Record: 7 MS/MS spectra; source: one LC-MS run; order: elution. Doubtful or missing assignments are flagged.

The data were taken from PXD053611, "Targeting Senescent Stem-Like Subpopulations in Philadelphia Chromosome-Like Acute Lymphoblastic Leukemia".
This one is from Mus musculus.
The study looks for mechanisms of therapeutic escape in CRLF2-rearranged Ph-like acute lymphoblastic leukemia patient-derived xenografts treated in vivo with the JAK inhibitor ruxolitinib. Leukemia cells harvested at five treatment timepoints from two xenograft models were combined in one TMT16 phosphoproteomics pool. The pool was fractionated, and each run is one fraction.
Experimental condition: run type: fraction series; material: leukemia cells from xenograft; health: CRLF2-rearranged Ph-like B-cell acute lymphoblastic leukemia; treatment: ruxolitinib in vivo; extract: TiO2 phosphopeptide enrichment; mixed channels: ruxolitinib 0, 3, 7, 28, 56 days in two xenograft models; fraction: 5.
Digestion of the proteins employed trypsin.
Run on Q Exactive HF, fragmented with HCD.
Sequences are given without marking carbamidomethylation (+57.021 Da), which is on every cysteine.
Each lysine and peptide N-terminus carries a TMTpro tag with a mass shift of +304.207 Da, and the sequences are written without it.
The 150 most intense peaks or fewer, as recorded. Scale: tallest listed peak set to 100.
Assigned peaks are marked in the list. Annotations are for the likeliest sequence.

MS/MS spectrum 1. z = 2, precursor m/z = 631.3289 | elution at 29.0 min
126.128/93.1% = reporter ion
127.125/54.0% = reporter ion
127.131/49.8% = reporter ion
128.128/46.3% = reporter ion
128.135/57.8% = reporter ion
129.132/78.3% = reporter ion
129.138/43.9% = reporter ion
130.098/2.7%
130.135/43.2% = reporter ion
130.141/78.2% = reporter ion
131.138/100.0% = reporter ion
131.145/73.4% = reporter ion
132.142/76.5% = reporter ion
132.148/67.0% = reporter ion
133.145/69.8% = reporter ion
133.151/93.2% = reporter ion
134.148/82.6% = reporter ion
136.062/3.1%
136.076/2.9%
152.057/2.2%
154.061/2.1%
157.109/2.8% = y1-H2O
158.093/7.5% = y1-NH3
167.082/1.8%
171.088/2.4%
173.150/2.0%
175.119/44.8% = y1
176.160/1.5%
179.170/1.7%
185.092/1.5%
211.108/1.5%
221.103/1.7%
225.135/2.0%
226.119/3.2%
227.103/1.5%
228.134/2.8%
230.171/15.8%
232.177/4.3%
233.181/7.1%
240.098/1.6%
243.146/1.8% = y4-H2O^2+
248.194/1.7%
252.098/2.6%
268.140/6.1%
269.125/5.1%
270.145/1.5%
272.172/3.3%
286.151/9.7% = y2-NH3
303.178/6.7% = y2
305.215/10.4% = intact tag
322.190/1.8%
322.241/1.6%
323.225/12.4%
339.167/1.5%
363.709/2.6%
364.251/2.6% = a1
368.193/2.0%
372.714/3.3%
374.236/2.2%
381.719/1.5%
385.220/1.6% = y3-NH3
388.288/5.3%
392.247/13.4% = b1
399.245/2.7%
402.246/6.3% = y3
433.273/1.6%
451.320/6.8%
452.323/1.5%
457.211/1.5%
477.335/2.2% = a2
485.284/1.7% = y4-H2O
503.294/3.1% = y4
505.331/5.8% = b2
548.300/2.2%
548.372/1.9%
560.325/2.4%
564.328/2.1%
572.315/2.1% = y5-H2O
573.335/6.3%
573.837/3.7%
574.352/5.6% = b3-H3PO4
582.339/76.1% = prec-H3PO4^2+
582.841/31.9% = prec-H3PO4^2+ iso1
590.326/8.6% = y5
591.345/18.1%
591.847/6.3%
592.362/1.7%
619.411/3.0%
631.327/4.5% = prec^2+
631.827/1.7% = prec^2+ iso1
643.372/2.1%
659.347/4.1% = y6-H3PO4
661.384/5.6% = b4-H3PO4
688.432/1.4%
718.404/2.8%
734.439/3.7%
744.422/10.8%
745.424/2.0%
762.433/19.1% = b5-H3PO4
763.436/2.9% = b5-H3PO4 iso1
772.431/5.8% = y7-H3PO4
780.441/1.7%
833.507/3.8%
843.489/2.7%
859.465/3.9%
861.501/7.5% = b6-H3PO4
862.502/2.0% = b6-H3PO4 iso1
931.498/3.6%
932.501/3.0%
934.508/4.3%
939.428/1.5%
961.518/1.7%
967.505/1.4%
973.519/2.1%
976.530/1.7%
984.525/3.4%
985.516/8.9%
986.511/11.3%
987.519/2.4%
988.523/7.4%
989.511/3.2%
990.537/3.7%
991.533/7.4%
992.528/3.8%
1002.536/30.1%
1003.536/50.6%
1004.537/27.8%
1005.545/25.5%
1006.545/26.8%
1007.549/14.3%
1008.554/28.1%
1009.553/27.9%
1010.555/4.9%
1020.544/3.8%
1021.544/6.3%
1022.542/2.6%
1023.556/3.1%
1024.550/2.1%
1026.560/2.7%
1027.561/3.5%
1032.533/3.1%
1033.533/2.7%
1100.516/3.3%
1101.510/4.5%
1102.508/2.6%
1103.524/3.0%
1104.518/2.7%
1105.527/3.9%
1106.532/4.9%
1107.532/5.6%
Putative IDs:
1. SIS[Phospho]STVQR [0.55]
2. SISS[Phospho]TVQR [0.40]

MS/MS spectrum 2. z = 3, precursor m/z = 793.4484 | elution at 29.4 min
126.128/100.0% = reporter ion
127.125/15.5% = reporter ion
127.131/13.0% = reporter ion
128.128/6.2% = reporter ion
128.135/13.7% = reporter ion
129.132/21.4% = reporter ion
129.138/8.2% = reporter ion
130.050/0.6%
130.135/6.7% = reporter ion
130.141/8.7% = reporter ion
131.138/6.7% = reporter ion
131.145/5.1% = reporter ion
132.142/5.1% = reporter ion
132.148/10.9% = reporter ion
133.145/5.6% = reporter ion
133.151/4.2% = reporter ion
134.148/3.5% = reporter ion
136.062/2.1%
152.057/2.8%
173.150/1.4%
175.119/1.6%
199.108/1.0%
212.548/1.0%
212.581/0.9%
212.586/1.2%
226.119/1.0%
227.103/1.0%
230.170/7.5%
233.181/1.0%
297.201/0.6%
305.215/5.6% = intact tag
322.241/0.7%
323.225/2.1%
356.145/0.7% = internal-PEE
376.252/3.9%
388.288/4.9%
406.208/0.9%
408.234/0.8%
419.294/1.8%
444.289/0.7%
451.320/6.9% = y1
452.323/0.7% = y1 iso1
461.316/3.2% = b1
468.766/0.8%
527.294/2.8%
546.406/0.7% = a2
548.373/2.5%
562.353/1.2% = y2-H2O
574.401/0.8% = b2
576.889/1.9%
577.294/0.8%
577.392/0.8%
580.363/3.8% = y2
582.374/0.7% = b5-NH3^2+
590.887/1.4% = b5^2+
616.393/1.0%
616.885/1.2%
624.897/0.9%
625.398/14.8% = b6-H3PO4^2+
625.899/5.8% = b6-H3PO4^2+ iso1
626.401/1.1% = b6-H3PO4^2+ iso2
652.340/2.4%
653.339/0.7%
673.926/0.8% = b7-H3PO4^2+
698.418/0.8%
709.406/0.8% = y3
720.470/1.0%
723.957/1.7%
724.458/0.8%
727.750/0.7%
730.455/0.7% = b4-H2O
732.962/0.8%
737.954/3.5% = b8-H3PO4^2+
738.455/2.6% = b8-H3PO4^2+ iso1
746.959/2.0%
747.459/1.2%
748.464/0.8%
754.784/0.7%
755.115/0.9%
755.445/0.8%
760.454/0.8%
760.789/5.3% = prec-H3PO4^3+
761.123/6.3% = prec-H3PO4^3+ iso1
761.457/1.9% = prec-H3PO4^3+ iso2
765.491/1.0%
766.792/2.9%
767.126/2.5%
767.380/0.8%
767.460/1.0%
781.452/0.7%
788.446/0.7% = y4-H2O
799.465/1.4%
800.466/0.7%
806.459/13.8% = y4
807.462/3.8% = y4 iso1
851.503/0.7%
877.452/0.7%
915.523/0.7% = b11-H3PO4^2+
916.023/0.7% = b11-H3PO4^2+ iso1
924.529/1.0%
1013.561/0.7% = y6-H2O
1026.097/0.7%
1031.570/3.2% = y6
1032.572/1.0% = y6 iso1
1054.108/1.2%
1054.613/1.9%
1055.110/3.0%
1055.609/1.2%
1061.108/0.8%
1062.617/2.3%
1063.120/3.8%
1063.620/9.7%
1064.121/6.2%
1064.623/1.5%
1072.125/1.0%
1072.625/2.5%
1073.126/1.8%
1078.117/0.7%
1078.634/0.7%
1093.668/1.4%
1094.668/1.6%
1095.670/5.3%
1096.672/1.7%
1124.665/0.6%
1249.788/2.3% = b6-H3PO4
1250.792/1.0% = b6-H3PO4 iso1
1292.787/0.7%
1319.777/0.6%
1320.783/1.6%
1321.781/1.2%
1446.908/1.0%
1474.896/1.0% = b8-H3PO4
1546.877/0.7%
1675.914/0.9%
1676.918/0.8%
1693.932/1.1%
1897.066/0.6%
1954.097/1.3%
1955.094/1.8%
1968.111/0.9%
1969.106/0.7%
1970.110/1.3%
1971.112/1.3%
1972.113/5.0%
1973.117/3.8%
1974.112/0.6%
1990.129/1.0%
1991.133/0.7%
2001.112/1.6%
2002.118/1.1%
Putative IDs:
1. RISSKS[Phospho]PQPEEK [0.99]

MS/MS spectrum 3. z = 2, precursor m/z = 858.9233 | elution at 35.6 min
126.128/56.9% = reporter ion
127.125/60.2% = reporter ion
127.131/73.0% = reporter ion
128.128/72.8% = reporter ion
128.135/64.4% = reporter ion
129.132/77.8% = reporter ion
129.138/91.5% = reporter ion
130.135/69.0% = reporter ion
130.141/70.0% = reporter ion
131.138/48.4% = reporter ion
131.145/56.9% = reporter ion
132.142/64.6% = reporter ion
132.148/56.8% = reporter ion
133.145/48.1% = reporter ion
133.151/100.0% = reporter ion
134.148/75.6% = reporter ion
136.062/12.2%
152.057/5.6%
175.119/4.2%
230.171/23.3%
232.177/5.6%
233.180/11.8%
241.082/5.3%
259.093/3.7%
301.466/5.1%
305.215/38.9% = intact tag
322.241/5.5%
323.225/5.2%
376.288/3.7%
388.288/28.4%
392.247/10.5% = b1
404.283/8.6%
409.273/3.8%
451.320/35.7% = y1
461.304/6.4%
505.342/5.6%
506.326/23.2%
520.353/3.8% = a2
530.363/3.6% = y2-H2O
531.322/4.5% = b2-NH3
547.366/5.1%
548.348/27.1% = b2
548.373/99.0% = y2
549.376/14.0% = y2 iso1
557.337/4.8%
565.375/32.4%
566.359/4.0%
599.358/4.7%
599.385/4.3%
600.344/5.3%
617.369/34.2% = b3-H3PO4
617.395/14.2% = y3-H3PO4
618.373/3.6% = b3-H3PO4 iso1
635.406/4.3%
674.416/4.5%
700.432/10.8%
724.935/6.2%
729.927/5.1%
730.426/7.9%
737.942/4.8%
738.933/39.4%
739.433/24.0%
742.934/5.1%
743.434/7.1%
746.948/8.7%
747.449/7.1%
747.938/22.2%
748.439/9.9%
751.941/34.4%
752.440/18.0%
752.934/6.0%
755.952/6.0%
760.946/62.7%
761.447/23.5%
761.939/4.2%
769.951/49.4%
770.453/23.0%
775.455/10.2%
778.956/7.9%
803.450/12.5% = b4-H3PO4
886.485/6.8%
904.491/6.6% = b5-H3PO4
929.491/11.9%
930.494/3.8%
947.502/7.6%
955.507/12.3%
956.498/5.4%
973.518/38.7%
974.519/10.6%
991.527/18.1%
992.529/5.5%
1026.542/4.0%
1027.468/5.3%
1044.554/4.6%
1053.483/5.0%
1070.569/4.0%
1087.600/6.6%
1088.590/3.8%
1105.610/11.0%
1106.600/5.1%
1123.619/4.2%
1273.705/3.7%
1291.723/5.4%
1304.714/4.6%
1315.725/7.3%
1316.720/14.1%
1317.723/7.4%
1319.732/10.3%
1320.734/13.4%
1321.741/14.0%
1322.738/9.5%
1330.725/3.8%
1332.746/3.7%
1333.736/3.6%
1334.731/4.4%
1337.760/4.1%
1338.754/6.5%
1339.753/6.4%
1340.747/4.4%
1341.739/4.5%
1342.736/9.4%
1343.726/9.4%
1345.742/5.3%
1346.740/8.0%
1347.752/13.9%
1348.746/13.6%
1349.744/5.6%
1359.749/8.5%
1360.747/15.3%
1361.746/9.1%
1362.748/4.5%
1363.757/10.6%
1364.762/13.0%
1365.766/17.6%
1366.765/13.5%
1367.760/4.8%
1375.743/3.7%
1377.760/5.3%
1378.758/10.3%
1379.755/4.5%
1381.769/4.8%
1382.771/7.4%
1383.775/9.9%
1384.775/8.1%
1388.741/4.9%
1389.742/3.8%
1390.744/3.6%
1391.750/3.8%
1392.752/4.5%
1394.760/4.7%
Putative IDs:
1. SRS[Phospho]WTS[Phospho]PK [0.75]
2. SRSWT[Phospho]S[Phospho]PK [0.15]
3. SRS[Phospho]WT[Phospho]SPK [0.05]

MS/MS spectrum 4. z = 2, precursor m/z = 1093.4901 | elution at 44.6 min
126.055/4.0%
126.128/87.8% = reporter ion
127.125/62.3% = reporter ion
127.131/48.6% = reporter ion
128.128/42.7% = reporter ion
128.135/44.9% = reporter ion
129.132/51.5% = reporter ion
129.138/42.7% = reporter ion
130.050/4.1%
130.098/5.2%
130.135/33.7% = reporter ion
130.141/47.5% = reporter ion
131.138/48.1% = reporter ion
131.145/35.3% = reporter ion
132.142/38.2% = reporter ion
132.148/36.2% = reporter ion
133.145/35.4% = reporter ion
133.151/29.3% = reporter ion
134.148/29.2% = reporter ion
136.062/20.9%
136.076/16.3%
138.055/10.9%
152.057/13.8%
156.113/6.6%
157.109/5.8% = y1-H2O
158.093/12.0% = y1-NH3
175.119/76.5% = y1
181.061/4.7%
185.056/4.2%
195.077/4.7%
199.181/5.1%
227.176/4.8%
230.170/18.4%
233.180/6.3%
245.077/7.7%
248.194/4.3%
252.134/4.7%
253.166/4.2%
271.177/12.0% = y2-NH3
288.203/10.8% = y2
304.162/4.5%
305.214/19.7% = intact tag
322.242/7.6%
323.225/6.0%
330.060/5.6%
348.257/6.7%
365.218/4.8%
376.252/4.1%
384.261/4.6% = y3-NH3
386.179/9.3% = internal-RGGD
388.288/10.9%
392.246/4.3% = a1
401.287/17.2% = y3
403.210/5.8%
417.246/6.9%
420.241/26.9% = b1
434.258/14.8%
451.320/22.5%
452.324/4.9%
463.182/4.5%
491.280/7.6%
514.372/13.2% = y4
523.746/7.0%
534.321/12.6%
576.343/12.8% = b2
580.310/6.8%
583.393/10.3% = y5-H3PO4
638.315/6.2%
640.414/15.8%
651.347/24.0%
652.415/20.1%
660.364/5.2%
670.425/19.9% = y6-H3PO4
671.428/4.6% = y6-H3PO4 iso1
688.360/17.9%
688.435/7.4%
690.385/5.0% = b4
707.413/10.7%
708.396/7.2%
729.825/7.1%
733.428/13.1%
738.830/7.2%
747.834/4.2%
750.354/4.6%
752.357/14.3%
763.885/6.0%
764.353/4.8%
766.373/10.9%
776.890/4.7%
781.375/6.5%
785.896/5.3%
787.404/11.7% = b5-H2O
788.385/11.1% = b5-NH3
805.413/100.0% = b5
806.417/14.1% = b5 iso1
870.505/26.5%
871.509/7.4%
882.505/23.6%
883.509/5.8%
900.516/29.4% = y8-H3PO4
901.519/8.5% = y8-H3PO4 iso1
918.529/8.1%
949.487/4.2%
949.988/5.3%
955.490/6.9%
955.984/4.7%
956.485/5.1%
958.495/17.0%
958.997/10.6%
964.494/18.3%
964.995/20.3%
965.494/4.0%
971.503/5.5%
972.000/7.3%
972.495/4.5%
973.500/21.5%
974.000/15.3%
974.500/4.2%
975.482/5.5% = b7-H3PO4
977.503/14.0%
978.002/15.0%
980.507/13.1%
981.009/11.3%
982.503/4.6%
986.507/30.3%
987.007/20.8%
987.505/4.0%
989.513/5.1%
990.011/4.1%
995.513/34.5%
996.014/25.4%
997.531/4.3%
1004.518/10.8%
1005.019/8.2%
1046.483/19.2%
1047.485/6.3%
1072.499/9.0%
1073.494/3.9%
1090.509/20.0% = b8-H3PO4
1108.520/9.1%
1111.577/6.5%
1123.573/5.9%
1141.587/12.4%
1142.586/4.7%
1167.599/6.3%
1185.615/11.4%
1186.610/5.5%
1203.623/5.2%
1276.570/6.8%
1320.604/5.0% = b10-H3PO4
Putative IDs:
1. DRGGDTS[Phospho]DTESS[Phospho]IIIR [0.75]
2. DRGGDT[Phospho]SDTESS[Phospho]IIIR [0.10]
3. DRGGDTS[Phospho]DTES[Phospho]SIIIR [0.05]

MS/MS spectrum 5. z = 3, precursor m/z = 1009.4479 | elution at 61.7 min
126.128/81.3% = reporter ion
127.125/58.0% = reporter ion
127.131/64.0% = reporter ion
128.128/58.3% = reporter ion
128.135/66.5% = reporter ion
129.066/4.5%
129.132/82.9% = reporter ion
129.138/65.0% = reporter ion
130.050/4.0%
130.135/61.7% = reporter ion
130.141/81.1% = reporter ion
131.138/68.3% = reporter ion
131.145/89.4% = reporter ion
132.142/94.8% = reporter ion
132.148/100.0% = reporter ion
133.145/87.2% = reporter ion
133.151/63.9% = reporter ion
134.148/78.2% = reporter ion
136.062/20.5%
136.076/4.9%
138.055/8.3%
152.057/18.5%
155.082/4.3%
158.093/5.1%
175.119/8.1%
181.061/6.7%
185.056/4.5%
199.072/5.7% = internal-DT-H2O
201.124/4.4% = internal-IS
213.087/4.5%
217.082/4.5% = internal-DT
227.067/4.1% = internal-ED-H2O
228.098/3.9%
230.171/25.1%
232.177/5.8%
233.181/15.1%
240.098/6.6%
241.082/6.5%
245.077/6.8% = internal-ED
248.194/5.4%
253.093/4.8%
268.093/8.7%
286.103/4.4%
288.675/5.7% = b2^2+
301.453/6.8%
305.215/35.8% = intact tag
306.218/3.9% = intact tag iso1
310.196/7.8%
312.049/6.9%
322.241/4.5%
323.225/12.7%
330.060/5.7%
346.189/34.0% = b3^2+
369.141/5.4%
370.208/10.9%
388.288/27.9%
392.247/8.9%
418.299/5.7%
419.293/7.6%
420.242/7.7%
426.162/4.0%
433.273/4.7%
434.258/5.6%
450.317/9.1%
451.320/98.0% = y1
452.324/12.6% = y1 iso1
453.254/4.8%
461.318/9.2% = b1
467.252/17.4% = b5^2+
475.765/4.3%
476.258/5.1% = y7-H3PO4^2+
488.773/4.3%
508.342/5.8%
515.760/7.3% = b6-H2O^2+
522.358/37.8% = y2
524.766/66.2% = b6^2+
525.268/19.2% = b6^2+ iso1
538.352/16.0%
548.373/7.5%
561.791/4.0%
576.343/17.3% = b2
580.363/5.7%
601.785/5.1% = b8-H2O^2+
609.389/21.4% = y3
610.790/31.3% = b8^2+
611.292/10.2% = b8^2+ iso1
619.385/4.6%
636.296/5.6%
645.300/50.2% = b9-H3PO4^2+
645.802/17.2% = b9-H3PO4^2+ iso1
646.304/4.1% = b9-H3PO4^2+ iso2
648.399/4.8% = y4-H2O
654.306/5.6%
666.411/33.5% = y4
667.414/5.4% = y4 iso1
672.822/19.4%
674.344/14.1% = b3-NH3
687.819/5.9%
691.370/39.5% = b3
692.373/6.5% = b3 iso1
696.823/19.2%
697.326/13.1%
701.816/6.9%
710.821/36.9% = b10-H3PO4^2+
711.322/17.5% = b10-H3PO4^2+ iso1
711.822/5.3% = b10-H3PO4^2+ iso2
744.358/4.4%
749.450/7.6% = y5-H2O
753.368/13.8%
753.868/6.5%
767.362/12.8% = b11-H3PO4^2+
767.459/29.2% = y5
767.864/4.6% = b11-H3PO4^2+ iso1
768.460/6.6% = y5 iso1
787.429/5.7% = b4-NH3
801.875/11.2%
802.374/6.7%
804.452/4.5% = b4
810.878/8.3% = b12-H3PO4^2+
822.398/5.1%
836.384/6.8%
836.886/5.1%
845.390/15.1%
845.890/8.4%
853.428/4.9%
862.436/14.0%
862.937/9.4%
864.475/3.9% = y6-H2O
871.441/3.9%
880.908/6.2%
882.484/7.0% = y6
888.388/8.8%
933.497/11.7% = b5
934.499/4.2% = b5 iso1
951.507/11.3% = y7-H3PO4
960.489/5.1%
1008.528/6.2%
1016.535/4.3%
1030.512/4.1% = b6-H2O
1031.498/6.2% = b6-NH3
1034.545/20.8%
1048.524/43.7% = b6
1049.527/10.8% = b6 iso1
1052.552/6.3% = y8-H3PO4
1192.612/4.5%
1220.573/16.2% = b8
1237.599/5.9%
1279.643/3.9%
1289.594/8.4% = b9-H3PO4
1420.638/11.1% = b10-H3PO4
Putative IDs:
1. RDDIEDGDS[Phospho]MISSATS[Phospho]DTGSAK [0.85]
2. RDDIEDGDS[Phospho]MISSAT[Phospho]SDTGSAK [0.10]

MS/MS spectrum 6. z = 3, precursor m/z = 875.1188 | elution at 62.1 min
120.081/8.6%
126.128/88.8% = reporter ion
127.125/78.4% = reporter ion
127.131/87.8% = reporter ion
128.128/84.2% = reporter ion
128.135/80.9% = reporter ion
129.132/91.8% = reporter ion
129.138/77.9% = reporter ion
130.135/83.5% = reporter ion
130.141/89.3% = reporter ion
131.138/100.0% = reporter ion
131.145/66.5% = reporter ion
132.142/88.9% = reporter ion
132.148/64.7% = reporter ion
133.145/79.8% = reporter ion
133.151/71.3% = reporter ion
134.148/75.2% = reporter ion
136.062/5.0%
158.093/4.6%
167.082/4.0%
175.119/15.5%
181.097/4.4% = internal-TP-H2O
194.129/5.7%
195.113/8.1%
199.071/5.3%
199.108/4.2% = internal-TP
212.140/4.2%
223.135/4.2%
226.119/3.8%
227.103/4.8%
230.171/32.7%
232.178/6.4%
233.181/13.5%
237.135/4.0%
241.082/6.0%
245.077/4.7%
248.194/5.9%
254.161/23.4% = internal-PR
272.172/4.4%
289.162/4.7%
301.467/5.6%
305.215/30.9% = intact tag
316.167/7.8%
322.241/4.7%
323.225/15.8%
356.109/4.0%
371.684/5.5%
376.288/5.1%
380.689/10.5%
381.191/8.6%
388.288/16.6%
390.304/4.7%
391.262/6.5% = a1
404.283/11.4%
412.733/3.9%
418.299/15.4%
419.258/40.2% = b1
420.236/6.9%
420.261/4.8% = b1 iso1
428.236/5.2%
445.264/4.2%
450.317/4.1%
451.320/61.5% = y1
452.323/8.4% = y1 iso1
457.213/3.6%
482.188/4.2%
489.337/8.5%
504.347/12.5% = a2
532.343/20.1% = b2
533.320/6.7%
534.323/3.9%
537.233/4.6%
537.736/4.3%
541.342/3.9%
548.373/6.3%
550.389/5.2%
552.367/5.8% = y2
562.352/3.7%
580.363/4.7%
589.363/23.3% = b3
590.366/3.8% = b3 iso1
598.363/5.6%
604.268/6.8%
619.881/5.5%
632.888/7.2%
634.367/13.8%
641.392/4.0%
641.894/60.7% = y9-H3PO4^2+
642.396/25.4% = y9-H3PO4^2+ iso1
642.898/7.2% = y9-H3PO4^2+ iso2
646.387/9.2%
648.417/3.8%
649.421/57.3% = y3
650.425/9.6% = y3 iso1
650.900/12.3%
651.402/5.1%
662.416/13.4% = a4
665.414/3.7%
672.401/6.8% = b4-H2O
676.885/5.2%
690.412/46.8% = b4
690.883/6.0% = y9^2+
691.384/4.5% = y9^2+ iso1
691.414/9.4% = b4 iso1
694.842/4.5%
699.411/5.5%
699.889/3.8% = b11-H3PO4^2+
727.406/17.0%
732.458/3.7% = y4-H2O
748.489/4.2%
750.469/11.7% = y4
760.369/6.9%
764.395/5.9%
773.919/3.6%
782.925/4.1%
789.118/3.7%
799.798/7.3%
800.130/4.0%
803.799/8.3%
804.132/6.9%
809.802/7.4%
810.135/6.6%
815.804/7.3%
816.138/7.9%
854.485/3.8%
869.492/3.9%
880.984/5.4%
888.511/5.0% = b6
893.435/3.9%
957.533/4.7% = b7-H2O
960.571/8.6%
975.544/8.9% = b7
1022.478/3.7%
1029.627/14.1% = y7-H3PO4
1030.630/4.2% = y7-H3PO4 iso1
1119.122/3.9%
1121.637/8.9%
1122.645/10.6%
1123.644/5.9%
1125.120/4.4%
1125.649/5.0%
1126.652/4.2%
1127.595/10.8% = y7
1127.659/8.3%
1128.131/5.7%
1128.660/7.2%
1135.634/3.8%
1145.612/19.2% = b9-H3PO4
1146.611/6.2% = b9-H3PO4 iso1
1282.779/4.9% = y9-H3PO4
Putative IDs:
1. NLGTPTSST[Phospho]PRPS[Phospho]ITPTK [0.80]
2. NLGTPTSST[Phospho]PRPSIT[Phospho]PTK [0.15]

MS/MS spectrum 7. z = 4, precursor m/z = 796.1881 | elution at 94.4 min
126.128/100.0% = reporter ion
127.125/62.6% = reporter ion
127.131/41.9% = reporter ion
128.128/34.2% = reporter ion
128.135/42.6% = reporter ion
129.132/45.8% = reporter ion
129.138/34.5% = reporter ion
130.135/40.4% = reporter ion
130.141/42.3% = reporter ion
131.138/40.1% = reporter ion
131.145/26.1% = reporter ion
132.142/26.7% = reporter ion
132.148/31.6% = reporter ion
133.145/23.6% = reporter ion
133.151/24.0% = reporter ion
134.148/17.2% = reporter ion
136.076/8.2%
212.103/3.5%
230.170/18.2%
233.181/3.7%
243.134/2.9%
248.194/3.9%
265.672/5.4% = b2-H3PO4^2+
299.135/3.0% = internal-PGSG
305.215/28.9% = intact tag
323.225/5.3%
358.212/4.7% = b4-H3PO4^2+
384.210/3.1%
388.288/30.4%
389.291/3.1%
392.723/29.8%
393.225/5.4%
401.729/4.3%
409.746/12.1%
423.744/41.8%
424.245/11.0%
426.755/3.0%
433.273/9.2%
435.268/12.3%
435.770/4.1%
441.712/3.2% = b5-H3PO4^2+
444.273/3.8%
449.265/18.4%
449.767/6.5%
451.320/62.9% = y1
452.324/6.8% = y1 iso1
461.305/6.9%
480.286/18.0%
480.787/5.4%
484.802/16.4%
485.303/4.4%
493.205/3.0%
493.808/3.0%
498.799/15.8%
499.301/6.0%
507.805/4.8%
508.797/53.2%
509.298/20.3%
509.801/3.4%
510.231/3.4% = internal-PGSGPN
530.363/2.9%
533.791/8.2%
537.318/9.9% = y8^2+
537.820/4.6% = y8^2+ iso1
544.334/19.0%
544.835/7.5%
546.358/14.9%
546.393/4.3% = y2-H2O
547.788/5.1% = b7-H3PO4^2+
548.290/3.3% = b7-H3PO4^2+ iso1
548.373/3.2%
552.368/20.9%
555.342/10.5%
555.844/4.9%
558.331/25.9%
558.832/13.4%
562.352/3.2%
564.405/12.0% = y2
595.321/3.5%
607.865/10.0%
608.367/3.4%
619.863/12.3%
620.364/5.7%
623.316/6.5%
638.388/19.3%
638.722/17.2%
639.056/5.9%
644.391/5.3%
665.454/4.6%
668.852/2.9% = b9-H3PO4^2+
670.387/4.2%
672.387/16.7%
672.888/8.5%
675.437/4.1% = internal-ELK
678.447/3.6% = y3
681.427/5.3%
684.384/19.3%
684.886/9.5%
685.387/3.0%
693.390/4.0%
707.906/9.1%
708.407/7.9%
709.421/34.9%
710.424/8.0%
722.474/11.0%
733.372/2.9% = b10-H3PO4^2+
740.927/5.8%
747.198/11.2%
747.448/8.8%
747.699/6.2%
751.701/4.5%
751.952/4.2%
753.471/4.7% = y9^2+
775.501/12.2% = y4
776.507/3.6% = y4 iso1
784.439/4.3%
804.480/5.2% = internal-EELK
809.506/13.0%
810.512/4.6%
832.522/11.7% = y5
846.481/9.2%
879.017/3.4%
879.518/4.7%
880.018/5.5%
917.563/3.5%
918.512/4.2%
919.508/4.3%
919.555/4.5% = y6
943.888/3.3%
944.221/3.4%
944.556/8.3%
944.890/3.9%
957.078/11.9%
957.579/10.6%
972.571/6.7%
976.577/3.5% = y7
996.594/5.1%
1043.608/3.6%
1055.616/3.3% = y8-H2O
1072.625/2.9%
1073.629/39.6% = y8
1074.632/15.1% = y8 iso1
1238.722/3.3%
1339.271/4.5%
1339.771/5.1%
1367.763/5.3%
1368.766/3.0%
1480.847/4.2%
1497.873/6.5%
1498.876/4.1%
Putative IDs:
1. S[Phospho]RQGS[Phospho]LVLEELKPGSGPNLK [0.99]